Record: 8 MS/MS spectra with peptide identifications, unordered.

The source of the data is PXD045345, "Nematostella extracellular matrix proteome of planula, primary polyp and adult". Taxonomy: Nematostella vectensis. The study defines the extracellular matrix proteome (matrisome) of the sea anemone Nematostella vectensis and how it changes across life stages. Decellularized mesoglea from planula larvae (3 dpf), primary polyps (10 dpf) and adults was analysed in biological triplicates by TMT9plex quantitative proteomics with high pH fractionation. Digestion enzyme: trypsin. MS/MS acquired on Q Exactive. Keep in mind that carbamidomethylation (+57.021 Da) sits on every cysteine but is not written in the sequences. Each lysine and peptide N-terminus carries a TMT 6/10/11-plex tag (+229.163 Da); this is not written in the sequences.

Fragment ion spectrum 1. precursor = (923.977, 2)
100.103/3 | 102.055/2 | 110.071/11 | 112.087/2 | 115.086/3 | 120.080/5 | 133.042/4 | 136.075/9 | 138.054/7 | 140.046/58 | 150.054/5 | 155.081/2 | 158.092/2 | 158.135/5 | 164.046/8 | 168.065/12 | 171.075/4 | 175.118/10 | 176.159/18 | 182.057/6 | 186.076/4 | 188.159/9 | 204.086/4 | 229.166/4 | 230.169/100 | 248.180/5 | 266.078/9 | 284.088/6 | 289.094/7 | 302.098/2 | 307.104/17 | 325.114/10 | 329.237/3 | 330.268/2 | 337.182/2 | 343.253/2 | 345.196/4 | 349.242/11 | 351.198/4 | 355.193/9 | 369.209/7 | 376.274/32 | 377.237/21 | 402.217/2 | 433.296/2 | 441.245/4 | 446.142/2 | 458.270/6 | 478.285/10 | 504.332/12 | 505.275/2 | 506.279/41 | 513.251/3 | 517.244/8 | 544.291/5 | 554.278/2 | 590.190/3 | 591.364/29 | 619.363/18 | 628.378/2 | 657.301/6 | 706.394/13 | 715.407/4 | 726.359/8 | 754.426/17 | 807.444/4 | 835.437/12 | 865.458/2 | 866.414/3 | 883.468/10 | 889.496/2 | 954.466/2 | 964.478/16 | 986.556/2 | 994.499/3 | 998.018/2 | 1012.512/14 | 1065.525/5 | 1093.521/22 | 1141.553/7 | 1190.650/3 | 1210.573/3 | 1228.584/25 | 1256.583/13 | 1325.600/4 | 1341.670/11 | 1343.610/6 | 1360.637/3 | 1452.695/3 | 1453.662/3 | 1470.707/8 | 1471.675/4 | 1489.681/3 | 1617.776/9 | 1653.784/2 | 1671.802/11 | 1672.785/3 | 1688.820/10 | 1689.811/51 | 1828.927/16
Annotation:
E immonium 102.055
F immonium 120.080
Y immonium 136.075
whole tag 230.169
a1 349.242
y1 376.274
b1 377.237
a2 478.285
y2 504.332
b2 506.279
y3 591.364
b3 619.363
b4 706.394
y4 754.426
a5 807.444
b5 835.437
y5-H2O 865.458
y5 883.468
b6 964.478
y6-H2O 994.499
y6 1012.512
a7 1065.525
b7 1093.521
y7 1141.553
y8-H2O 1210.573
y8 1228.584
b8 1256.583
b9-H2O 1325.600
y9 1341.670
b9 1343.610
y10-H2O 1452.695
b10-H2O 1453.662
y10 1470.707
b10 1471.675
Possible identities:
1. FEISEEEYSQK (firm, 99%)
Backbone bonds with an ion: 10 of 10
Order taken from the database: none

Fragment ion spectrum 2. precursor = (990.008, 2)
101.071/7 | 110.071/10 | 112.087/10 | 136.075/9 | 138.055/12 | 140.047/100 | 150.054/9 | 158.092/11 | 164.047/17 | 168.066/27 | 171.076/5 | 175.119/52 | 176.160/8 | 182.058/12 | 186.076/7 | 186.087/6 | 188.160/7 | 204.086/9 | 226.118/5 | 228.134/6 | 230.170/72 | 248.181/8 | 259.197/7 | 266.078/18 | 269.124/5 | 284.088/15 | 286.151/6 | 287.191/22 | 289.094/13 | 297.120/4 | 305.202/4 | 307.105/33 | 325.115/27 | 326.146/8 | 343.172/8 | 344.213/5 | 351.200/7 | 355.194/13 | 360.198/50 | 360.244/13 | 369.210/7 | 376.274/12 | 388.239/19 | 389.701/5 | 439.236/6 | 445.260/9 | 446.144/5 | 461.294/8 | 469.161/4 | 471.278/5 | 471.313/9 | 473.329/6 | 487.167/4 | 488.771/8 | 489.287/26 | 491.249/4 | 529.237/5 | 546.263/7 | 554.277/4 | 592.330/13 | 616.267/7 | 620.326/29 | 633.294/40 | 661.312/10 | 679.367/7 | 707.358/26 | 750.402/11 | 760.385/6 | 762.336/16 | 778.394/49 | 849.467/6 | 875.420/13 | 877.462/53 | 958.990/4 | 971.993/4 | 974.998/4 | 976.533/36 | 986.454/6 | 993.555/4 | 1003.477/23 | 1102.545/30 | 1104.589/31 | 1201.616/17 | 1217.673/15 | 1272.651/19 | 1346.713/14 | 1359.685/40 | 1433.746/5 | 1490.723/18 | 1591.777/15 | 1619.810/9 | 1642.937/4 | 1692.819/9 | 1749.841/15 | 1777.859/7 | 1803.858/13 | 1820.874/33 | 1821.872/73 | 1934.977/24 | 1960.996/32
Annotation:
Q immonium 101.071
R-NH3 immonium 112.087
y1-NH3 158.092
y1 175.119
internal GQ 186.087
internal VQ 228.134
whole tag 230.170
a1 259.197
y2-NH3 286.151
b1 287.191
y3-NH3 343.172
y3 360.198
a2 360.244
b2 388.239
a3 461.294
b3-H2O 471.278
b3 489.287
y5-NH3 529.237
y5 546.263
a4 592.330
y6-NH3 616.267
b4 620.326
y6 633.294
a5 679.367
b5 707.358
a6 750.402
b6-H2O 760.385
y7 762.336
b6 778.394
a7 849.467
y8 875.420
b7 877.462
b8 976.533
y9-NH3 986.454
y9 1003.477
y10 1102.545
b9 1104.589
y11 1201.616
b10 1217.673
y12 1272.651
b11 1346.713
y13 1359.685
b12 1433.746
y14 1490.723
y15 1591.777
b14 1619.810
y16 1692.819
Possible identities:
1. GTTMSAVVQIESGEGQR (firm, 99%)
Backbone bonds with an ion: 14 of 16
Order taken from the database: G13-E14, G15-Q16

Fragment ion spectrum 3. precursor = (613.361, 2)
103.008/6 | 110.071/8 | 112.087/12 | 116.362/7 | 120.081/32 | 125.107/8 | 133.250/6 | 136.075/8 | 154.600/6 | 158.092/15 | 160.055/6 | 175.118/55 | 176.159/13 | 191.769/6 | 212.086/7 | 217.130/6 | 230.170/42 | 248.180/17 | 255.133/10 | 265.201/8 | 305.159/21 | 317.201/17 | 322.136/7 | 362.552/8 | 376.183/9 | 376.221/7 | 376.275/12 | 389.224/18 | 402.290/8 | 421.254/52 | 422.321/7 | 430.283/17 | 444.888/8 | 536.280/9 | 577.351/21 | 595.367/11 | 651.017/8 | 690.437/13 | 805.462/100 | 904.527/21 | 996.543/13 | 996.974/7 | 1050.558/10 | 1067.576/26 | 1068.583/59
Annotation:
R-NH3 immonium 112.087
F immonium 120.081
y1-NH3 158.092
y1 175.118
whole tag 230.170
y2-NH3 305.159
b1 317.201
internal FLD 376.183
a2 402.290
y3 421.254
b2 430.283
y4 536.280
b3 577.351
b4 690.437
b5 805.462
b6 904.527
Possible identities:
1. SIFLDVFR (firm, 99%)
Backbone bonds with an ion: 7 of 7
Order taken from the database: none

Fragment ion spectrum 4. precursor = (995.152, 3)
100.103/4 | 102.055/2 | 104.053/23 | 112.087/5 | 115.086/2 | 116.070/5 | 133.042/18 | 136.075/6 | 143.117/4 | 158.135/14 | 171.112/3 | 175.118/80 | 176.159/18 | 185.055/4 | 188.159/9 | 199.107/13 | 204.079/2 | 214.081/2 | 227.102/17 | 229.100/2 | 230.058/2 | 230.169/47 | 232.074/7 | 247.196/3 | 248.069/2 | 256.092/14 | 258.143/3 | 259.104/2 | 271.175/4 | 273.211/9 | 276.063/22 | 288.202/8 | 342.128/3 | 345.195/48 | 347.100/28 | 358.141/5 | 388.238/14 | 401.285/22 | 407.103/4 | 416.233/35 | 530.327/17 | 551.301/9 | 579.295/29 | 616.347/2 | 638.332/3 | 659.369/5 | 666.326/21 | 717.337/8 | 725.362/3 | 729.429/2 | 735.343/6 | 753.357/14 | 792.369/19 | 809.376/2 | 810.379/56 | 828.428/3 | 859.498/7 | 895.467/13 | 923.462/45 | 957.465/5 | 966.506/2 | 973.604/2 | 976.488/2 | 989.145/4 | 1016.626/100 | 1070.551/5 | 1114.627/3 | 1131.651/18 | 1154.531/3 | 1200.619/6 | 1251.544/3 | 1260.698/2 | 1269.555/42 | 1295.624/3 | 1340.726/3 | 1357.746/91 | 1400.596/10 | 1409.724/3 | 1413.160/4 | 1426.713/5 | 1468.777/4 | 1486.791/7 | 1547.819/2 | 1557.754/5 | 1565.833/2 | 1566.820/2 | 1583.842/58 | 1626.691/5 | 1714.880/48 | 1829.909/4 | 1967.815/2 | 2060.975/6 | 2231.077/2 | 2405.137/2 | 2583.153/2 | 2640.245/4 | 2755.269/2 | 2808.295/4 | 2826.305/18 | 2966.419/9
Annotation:
E immonium 102.055
M immonium 104.053
R-NH3 immonium 112.087
C(cam) immonium 133.042
Y immonium 136.075
internal GI-CO 143.117
internal GI 171.112
y1 175.118
internal PE-CO 199.107
internal AC-CO 204.079
internal PE 227.102
internal MP 229.100
whole tag 230.169
internal AC 232.074
internal CD-CO 248.069
internal SGI 258.143
y2-NH3 271.175
internal CD 276.063
y2 288.202
internal PED 342.128
b1 345.195
internal ACD 347.100
internal MPE 358.141
a2 388.238
y3 401.285
internal CDM 407.103
b2 416.233
y4 530.327
a3 551.301
b3 579.295
internal KEE 616.347
a4 638.332
y5 659.369
b4 666.326
a5 725.362
internal KEEL 729.429
b5-H2O 735.343
b5 753.357
b6-H2O 792.369
b6 810.379
internal PEDKE 828.428
a7 895.467
b7 923.462
internal PEDKEE 957.465
b8-H2O 976.488
precursor-H2O^3+ 989.145
y6 1016.626
y7-NH3 1114.627
y7 1131.651
b9 1154.531
b10-H2O 1251.544
y8 1260.698
b10 1269.555
y9-NH3 1340.726
y9 1357.746
b11 1400.596
y10-H2O 1468.777
y10 1486.791
y11-H2O 1565.833
y11-NH3 1566.820
y11 1583.842
b13 1626.691
y12 1714.880
y13 1829.909
b16 1967.815
y15 2060.975
y17 2231.077
y19 2405.137
b19 2583.153
Possible identities:
1. DAYSSGIACDMPEPEDKEELIR (firm, 99%)
Backbone bonds with an ion: 20 of 21
Order taken from the database: A8-C9

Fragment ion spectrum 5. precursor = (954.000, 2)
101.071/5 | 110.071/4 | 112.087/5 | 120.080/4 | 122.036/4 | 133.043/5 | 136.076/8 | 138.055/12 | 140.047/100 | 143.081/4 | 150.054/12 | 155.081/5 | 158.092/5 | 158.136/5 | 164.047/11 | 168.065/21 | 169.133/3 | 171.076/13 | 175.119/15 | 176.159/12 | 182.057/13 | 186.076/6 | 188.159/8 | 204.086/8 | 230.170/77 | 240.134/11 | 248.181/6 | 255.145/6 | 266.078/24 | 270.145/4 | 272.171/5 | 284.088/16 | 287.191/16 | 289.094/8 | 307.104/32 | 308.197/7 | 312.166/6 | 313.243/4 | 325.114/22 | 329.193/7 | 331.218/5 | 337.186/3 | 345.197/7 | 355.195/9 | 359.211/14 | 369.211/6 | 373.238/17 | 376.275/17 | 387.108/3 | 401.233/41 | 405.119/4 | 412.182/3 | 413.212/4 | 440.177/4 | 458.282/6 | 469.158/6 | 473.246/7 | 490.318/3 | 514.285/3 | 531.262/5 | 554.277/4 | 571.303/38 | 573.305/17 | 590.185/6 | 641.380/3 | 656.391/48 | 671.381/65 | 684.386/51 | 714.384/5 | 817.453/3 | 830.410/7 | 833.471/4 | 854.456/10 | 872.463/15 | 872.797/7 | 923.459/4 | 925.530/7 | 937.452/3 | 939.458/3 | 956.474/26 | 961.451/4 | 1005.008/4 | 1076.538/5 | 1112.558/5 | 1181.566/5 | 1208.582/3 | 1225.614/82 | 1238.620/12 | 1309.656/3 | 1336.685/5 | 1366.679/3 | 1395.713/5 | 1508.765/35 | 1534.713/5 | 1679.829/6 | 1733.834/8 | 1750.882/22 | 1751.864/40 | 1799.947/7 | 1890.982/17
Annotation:
Q immonium 101.071
whole tag 230.170
a1 331.218
b1 359.211
y1 376.275
b2 458.282
y2 490.318
b3 573.305
b5 830.410
y5 833.471
b6 961.451
Possible identities:
1. EVDEQMLNTQNK (good, 90%)
Backbone bonds with an ion: 8 of 11
Order taken from the database: E4-Q5, N8-Q10

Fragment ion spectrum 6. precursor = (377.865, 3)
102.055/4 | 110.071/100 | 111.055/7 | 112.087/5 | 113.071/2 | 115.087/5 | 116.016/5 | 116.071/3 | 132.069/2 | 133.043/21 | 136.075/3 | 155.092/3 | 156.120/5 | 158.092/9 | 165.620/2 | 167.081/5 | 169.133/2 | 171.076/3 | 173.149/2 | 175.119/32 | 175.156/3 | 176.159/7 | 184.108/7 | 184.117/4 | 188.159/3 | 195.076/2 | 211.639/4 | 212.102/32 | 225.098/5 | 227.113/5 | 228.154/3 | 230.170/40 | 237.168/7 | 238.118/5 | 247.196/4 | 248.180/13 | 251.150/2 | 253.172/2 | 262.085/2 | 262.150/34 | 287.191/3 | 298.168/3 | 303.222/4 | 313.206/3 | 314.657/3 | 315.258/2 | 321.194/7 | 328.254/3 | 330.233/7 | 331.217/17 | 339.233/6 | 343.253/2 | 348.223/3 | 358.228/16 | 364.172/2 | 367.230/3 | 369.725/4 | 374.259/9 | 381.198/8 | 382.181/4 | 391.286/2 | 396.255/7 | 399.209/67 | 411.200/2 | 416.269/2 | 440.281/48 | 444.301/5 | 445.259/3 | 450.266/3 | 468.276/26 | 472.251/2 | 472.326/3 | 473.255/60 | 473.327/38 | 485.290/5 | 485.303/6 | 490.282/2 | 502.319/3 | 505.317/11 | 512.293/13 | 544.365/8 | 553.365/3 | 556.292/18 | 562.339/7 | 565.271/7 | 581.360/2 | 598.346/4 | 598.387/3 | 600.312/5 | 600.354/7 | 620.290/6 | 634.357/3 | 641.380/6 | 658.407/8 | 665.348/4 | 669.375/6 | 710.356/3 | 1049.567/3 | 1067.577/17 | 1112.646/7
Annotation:
H immonium 110.071
R-NH3 immonium 112.087
y1-NH3 158.092
y1 175.119
whole tag 230.170
y2 262.150
a1 330.233
b1 358.228
y3-H2O 381.198
y3-NH3 382.181
y3 399.209
a2 445.259
b2 473.255
y4 512.293
b3-CH4SO 556.292
b3 620.290
b4-CH4SO 669.375
y6-CH4SO 710.356
Possible identities:
1. QDM(ox)LHSR (firm, 99%)
Backbone bonds with an ion: 6 of 6
Order taken from the database: none

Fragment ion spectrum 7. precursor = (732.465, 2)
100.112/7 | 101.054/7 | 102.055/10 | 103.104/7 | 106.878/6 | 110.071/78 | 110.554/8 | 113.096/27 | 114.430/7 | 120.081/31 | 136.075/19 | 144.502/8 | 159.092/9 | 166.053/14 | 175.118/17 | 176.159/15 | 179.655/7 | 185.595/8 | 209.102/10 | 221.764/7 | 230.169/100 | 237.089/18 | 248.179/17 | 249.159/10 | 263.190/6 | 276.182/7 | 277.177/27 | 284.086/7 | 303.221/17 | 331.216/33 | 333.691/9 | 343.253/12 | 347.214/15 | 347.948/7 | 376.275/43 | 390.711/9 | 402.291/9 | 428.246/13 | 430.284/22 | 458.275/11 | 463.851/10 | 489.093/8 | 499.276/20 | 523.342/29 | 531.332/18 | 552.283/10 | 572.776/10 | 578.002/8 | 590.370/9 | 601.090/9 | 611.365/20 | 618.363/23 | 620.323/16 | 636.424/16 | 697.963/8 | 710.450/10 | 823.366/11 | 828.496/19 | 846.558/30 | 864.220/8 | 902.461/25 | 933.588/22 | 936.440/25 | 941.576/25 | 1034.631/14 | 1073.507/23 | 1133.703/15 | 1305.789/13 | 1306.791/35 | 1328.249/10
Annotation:
F immonium 120.081
whole tag 230.169
a1 303.221
b1 331.216
y1 376.275
a2 402.291
b2 430.284
y2 523.342
b3 531.332
a4 590.370
b4 618.363
y3 636.424
b6 828.496
y5 846.558
y6 933.588
b7 941.576
y7 1034.631
y8 1133.703
Possible identities:
1. TVTSPLLFK (firm, 99%)
Backbone bonds with an ion: 7 of 8
Order taken from the database: P5-L6

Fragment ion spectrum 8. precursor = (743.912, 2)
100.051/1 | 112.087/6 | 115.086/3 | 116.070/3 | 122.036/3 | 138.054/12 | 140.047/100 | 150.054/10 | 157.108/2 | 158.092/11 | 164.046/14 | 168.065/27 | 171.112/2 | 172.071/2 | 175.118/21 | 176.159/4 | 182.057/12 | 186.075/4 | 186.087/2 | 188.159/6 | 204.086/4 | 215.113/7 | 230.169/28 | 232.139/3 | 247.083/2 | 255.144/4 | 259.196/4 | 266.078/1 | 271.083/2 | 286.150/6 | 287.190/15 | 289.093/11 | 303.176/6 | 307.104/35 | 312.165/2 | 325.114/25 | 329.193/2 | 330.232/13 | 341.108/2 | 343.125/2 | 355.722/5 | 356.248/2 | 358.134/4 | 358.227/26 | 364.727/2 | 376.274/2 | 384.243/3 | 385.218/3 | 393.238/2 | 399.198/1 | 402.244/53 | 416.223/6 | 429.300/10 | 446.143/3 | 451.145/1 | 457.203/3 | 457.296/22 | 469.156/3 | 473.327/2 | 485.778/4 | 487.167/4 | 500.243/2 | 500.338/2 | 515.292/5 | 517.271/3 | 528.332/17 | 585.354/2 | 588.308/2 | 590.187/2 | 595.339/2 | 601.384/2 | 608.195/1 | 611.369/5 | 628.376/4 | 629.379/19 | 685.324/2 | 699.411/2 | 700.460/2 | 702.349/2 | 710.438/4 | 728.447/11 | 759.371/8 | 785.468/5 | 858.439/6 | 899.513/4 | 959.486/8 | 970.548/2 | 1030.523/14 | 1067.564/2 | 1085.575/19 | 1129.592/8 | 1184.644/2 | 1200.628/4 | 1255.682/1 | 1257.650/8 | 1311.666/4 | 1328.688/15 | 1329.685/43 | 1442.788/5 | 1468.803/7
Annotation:
R-NH3 immonium 112.087
y1-H2O 157.108
y1-NH3 158.092
internal AV 171.112
internal GN 172.071
y1 175.118
internal NA 186.087
y2-NH3 215.113
whole tag 230.169
y2 232.139
a1 259.196
y3-NH3 286.150
b1 287.190
y3 303.176
a2 330.232
internal GNAD 358.134
b2 358.227
y4-NH3 385.218
y4 402.244
a3 429.300
b3 457.296
y5-NH3 500.243
a4 500.338
y5 517.271
b4 528.332
y6 588.308
a5 601.384
b5-H2O 611.369
b5 629.379
y7-NH3 685.324
y7 702.349
b6-H2O 710.438
b6 728.447
y8 759.371
b7 785.468
y9 858.439
b8 899.513
y10 959.486
b9 970.548
y11 1030.523
b10-H2O 1067.564
b10 1085.575
y12 1129.592
b11 1184.644
y13 1200.628
b12 1255.682
Possible identities:
1. GAVATVGNADVAGR (firm, 99%)
Backbone bonds with an ion: 13 of 13
Order taken from the database: none